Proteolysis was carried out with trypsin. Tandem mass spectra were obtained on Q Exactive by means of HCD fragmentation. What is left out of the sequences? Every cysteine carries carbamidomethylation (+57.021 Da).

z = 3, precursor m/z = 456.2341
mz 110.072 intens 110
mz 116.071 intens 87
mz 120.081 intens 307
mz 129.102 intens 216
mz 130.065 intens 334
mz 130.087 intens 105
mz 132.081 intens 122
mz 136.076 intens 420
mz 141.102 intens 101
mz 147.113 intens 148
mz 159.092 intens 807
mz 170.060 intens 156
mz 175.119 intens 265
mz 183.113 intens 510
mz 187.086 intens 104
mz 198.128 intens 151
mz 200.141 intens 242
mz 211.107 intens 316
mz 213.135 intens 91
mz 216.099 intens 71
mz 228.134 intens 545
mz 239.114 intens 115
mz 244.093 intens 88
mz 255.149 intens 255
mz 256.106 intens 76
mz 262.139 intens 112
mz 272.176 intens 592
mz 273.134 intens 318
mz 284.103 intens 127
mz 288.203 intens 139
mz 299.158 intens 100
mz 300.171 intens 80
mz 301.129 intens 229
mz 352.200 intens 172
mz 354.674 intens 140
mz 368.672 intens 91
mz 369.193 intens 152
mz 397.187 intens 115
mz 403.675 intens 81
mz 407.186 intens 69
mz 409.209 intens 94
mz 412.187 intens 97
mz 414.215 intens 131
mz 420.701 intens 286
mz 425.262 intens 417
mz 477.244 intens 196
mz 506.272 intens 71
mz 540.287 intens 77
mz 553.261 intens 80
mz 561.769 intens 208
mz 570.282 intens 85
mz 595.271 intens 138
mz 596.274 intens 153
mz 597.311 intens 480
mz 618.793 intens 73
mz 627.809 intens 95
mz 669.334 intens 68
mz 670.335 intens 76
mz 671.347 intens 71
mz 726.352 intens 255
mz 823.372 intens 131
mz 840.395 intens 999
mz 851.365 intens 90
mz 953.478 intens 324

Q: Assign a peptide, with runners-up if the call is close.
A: LNWINEGDHLR
Match confidence: 0.99

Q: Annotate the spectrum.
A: [(110.072, "immonium H"), (159.092, "immonium W"), (175.119, "y1"), (200.141, "a2"), (211.107, "b2-NH3"), (213.135, "y3^2"), (216.099, "internal NE-CO"), (228.134, "b2"), (244.093, "internal NE"), (272.176, "internal WI-CO"), (273.134, "internal NW-CO"), (288.203, "y2"), (299.158, "y5^2"), (300.171, "internal WI"), (301.129, "internal NW"), (354.674, "y6-H2O^2"), (397.187, "b3-NH3"), (412.187, "y7-NH3^2"), (414.215, "b3"), (420.701, "y7^2"), (425.262, "y3"), (477.244, "y8^2"), (540.287, "y4"), (561.769, "y9-NH3^2"), (570.282, "y9^2"), (597.311, "y5"), (618.793, "y10-NH3^2"), (726.352, "y6"), (823.372, "y7-NH3"), (840.395, "y7"), (953.478, "y8")]

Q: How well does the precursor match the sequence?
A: Calculated m/z 456.2336 implies an error of +1.1 ppm.